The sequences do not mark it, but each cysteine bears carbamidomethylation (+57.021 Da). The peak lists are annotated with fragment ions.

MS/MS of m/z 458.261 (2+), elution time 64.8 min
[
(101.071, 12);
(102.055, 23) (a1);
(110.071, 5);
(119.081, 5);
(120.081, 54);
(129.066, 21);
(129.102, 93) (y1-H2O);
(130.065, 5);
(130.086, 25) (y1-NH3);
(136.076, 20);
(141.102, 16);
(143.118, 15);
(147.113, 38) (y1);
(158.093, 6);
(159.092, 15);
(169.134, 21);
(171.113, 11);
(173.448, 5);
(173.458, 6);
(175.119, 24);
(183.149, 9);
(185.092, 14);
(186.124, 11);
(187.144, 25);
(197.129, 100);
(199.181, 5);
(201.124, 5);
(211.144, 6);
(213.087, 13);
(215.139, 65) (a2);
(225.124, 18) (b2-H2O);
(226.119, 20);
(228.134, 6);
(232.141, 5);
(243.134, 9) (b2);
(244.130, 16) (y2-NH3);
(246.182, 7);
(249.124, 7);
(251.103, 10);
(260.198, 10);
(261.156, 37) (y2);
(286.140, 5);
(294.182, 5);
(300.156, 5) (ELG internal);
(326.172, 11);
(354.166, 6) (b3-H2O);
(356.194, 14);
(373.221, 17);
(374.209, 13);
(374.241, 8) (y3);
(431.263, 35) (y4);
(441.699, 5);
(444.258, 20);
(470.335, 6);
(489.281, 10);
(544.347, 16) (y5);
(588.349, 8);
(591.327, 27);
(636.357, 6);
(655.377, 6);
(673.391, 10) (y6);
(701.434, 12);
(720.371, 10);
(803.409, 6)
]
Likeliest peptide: EIELGLNK
ID confidence: 99%
Formula: C40H70N10O14 | Monoisotopic mass: 914.5073 Da | Bond coverage: 6 of 7 | Protein: Disulfide isomerase (HMPREF0397_0026, D5R9Z1) | Taxon: Fusobacterium nucleatum | Measured neutral mass: 914.507 Da | Residues the ladder does not order: E1-I2

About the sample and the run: The specimen is from Fusobacterium nucleatum subsp. nucleatum ATCC 23726. Conditions of this sample: strain: ATCC 23726; material: cells; genome: NZ_CP028109.1. The digest was prepared with trypsin. For these measurements the instrument was Orbitrap Fusion and fragmentation was done by HCD.